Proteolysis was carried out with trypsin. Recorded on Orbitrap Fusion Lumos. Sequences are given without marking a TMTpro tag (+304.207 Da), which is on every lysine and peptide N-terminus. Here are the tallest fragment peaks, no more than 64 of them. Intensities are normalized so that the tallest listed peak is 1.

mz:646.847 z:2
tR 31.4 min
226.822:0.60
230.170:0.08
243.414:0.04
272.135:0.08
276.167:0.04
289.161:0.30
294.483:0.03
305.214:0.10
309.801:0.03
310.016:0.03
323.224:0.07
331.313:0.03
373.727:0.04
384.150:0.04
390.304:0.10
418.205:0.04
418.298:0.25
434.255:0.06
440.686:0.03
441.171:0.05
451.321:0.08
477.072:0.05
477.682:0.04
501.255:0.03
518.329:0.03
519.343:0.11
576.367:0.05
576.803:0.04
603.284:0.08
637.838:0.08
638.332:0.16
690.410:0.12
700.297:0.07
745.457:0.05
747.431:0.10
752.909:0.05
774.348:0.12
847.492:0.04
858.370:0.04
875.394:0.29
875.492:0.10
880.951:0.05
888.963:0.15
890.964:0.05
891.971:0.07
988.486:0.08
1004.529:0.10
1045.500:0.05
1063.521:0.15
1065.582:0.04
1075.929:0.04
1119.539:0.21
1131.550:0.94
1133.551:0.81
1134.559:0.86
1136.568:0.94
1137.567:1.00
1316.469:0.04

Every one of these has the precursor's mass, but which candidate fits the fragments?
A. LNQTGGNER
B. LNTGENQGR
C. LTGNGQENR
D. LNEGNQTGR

Choice C, LTGNGQENR. Count of matched b and y ions: 4 for A, 4 for B, 12 for C and 2 for D.

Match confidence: 0.99
Identified fragments: 272.135 = y2-NH3, 289.161 = y2, 305.214 = whole tag, 390.304 = a1, 418.205 = y3, 418.298 = b1, 519.343 = b2, 576.367 = b3, 603.284 = y5, 637.838 = parent-H2O++, 638.332 = parent-NH3++, 690.410 = b4, 700.297 = y6-NH3, 747.431 = b5, 774.348 = y7, 847.492 = a6, 858.370 = y8-NH3, 875.394 = y8, 875.492 = b6, 1004.529 = b7